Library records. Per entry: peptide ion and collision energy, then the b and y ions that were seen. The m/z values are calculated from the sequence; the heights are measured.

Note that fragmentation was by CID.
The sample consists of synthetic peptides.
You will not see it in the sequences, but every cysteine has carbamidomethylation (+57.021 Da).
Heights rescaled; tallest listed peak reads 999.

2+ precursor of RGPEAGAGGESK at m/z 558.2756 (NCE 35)
mz 882.406 intens 999 [b10];
mz 234.145 intens 318 [y2];
mz 969.438 intens 279 [b11];
mz 440.225 intens 174 [b4];
mz 676.326 intens 156 [y8];
mz 753.364 intens 139 [b9];
mz 639.321 intens 133 [b7];
mz 696.342 intens 109 [b8];
mz 477.230 intens 101 [y5];
mz 959.443 intens 88 [y11];
mz 485.223 intens 79 [b11^2];
mz 511.262 intens 77 [b5];
mz 605.289 intens 53 [y7];
mz 420.209 intens 50 [y4];
mz 548.267 intens 46 [y6];
mz 568.284 intens 46 [b6];
mz 480.225 intens 38 [y11^2];
mz 902.421 intens 31 [y10];
mz 311.183 intens 20 [b3];
mz 377.186 intens 17 [b9^2];
mz 348.675 intens 16 [b8^2];
mz 451.714 intens 16 [y10^2];
mz 403.188 intens 14 [y9^2];
mz 363.187 intens 13 [y3];
mz 320.164 intens 13 [b7^2];
mz 303.148 intens 12 [y7^2];
mz 214.130 intens 9 [b2];
mz 338.667 intens 7 [y8^2];
mz 805.369 intens 6 [y9]

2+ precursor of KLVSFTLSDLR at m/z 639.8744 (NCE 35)
mz 991.546 intens 999 [b9];
mz 288.181 intens 771 [b5^2];
mz 288.203 intens 771 [y2];
mz 1037.563 intens 389 [y9];
mz 938.494 intens 372 [y8];
mz 1150.647 intens 233 [y10];
mz 704.394 intens 181 [y6];
mz 851.462 intens 128 [y7];
mz 575.355 intens 92 [b5];
mz 603.346 intens 66 [y5];
mz 490.262 intens 65 [y4];
mz 789.487 intens 57 [b7];
mz 341.255 intens 48 [b3];
mz 676.403 intens 37 [b6];
mz 428.287 intens 30 [b4];
mz 242.186 intens 25 [b2];
mz 876.519 intens 24 [b8];
mz 403.230 intens 16 [y3];
mz 1104.630 intens 15 [b10];
mz 519.285 intens 2 [y9^2];
mz 395.247 intens 2 [b7^2];
mz 426.235 intens 1 [y7^2];
mz 496.277 intens 1 [b9^2];
mz 302.177 intens 1 [y5^2];
mz 352.701 intens 1 [y6^2]

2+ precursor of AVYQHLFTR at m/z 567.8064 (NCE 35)
mz 482.754 intens 999 [y7^2];
mz 673.378 intens 524 [y5];
mz 423.235 intens 285 [y3];
mz 536.319 intens 247 [y4];
mz 964.500 intens 197 [y7];
mz 801.437 intens 165 [y6];
mz 712.378 intens 164 [b6];
mz 532.288 intens 128 [y8^2];
mz 337.193 intens 107 [y5^2];
mz 599.294 intens 96 [b5];
mz 276.167 intens 56 [y2];
mz 859.446 intens 53 [b7];
mz 334.176 intens 44 [b3];
mz 960.494 intens 40 [b8];
mz 401.222 intens 32 [y6^2];
mz 175.119 intens 25 [y1];
mz 462.235 intens 23 [b4];
mz 171.113 intens 14 [b2];
mz 430.227 intens 7 [b7^2];
mz 300.150 intens 2 [b5^2]

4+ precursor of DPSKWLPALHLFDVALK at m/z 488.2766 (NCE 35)
mz 612.357 intens 999 [y16^3];
mz 612.361 intens 999 [y11^2];
mz 408.576 intens 453 [y11^3];
mz 364.192 intens 187 [b6^2];
mz 727.377 intens 84 [b6];
mz 580.007 intens 68 [y15^3];
mz 563.835 intens 40 [y10^2];
mz 564.303 intens 40 [b15^3];
mz 614.293 intens 31 [b5];
mz 469.259 intens 27 [b12^3];
mz 412.719 intens 18 [b7^2];
mz 528.316 intens 13 [y9^2];
mz 213.087 intens 12 [b2];
mz 403.245 intens 11 [y7^2];
mz 428.214 intens 11 [b4];
mz 446.271 intens 10 [y12^3];
mz 430.302 intens 10 [y4];
mz 692.398 intens 9 [y6];
mz 448.237 intens 6 [b8^2];
mz 760.898 intens 6 [b13^2];
mz 300.119 intens 5 [b3];
mz 668.903 intens 5 [y12^2];
mz 545.329 intens 5 [y5];
mz 550.996 intens 4 [y14^3];
mz 331.234 intens 4 [y3];
mz 761.943 intens 4 [y13^2];
mz 307.650 intens 4 [b5^2];
mz 805.482 intens 4 [y7];
mz 346.703 intens 3 [y6^2];
mz 508.298 intens 3 [y13^3];
mz 942.541 intens 3 [y8];
mz 573.309 intens 3 [b10^2];
mz 420.236 intens 3 [b11^3];
mz 703.385 intens 3 [b12^2];
mz 382.542 intens 3 [b10^3];
mz 376.225 intens 2 [y10^3];
mz 629.851 intens 2 [b11^2];
mz 260.197 intens 2 [y2];
mz 810.433 intens 1 [b14^2];
mz 273.168 intens 1 [y5^2];
mz 147.113 intens 1 [y1];
mz 314.852 intens 1 [y8^3];
mz 540.624 intens 1 [b14^3];
mz 507.601 intens 1 [b13^3];
mz 166.121 intens 1 [y3^2];
mz 1055.625 intens 1 [y9];
mz 1008.551 intens 1 [b9];
mz 824.430 intens 1 [b7];
mz 825.990 intens 1 [y14^2];
mz 895.467 intens 1 [b8]